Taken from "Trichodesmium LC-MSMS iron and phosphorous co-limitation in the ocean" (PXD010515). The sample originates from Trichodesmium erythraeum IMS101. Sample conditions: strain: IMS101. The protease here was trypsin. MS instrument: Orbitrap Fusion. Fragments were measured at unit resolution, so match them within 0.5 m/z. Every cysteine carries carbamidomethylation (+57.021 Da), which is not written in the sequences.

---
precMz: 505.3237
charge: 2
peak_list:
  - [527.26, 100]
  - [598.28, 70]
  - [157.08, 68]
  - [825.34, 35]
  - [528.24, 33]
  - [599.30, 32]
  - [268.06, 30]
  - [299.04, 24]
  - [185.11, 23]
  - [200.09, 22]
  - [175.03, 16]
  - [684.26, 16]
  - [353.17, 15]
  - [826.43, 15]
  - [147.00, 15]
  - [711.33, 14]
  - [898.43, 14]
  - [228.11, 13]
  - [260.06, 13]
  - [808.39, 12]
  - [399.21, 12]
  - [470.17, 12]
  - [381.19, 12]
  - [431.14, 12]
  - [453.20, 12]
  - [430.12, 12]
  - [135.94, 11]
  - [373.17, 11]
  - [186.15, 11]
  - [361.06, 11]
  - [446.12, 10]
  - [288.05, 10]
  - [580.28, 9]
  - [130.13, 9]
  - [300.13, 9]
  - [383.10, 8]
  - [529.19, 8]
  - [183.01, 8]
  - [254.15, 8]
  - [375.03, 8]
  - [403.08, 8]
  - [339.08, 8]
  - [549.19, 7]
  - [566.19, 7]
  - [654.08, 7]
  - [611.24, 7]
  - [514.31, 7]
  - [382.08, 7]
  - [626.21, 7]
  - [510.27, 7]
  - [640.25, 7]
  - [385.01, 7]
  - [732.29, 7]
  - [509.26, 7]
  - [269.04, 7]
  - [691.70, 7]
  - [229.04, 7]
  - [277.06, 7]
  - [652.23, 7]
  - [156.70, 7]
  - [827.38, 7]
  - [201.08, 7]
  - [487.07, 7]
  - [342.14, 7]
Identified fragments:
y1	147.00
a2	157.08
b2	185.11
y2	260.06
b3	299.04
y3	373.17
y4	430.12
y5-18	509.26
y5-17	510.27
y5	527.26
y5 M+1	528.24
b6	580.28
y6	598.28
y6 M+1	599.30
y7	711.33
b8-18	732.29
y8-17	808.39
y8	825.34
y8 M+1	826.43
Best candidate: ALNIAPGLLK
ID confidence: 99%
Not ruled out: none
Molecular formula: C47H84N12O12; Calculated monoisotopic mass: 1008.6332 Da; Error: -0.3 ppm; Cleavages seen: 8 of 9; Observed mass: 1008.633 Da